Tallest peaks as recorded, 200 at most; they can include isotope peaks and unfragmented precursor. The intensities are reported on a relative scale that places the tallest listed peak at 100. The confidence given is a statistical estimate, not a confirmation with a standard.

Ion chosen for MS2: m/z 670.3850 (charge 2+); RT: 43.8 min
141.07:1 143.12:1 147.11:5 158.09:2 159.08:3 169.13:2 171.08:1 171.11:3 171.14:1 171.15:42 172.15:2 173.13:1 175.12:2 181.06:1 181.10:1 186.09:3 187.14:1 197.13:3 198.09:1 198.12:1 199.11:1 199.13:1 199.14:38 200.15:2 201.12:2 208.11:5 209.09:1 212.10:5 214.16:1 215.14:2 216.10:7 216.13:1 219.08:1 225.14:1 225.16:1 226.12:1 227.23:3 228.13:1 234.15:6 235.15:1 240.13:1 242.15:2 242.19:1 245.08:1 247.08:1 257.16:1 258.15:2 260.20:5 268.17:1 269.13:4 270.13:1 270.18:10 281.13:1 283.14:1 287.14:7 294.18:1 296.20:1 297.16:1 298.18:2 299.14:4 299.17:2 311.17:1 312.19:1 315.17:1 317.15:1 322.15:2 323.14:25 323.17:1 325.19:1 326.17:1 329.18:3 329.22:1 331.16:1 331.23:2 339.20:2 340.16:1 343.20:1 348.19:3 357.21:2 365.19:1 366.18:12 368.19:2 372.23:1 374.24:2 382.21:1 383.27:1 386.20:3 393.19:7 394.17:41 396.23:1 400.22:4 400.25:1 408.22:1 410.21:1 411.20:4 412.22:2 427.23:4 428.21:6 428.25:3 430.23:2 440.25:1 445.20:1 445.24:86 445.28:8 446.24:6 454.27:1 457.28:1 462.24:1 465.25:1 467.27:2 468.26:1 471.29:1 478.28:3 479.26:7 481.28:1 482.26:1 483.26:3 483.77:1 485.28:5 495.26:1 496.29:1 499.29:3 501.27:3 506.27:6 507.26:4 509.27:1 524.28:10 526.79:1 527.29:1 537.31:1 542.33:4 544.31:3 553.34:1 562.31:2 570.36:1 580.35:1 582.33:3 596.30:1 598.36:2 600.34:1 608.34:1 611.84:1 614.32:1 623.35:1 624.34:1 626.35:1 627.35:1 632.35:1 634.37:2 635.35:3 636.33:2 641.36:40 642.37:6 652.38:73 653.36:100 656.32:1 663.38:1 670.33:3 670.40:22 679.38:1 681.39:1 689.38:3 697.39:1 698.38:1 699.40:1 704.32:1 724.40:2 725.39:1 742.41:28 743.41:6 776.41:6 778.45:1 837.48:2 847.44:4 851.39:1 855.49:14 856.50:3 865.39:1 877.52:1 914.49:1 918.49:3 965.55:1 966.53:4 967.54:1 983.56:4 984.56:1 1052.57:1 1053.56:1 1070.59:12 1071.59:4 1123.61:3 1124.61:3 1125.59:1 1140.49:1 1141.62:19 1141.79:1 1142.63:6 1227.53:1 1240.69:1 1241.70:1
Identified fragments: 147.11 y1 +K | 234.15 y2 +S | 348.19 y3 +N | 445.24 y4 +P | 544.31 y5 +V | 641.36 y6 +P | 742.41 y7 +T | 855.49 y8 +L | 428.25 y8++ | 983.56 y9 +Q | 1070.59 y10 +S | 1141.62 y11 +A | 1240.69 y12 +V | 199.14 b2 +VV | 270.18 b3 +A | 357.21 b4 +S | 598.36 b6 +QL | 699.40 b7 +T | 216.13 y2-H2O | 331.16 y3-NH3 | 427.23 y4-H2O | 428.21 y4-NH3 | 527.29 y5-NH3 | 623.35 y6-H2O | 624.34 y6-NH3 | 724.40 y7-H2O | 837.48 y8-H2O | 965.55 y9-H2O | 966.53 y9-NH3 | 1052.57 y10-H2O | 1053.56 y10-NH3 | 526.79 y10-H2O++ | 1123.61 y11-H2O | 1124.61 y11-NH3 | 562.31 y11-H2O++ | 611.84 y12-H2O++ | 339.20 b4-H2O | 467.27 b5-H2O | 580.35 b6-H2O | 681.39 b7-H2O | 778.45 b8-H2O | 877.52 b9-H2O | 171.15 a2 | 242.19 a3 | 329.22 a4 | 570.36 a6 | 141.07 internal-AS-H2O | 143.12 internal-VA-CO | 159.08 internal-AS | 169.13 internal-PV-CO | 171.11 internal-VA | 181.10 internal-TP-H2O | 187.14 internal-LT-CO | 197.13 internal-PV | 198.09 internal-SQ-H2O | 199.11 internal-TP | 212.10 internal-PN | 214.16 internal-QL-CO | 215.14 internal-LT | 216.10 internal-SQ | 240.13 internal-VAS-H2O | 242.15 internal-QL | 258.15 internal-VAS | 269.13 internal-ASQ-H2O | 281.13 internal-PNS-H2O | 287.14 internal-ASQ | 294.18 internal-PVP | 298.18 internal-TPV | 299.14 internal-PNS | 311.17 internal-VPN | 312.19 internal-LTP | 325.19 internal-QLT-H2O | 329.18 internal-SQL | 343.20 internal-QLT | 386.20 internal-VASQ | 400.22 internal-ASQL | 408.22 internal-PVPN | 430.23 internal-SQLT | 440.25 internal-QLTP | 495.26 internal-PVPNS | 172.15 a2 13C | 200.15 b2 13C | 270.13 internal-ASQ-H2O 13C | 446.24 y4 13C | 642.37 y6 13C | 725.39 y7-H2O 13C | 743.41 y7 13C | 856.50 y8 13C | 984.56 y9 13C | 1071.59 y10 13C | 1142.63 y11 13C | 1241.70 y12 13C
Top hit: VVASQLTPVPNSK, high
Molecular formula: C59H102N16O19
Bonds covered: 12 of 12
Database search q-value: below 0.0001

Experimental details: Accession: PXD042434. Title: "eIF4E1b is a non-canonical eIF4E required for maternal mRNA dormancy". The sample was obtained from Danio rerio. Proteins were digested with trypsin. Fragmentation method: HCD.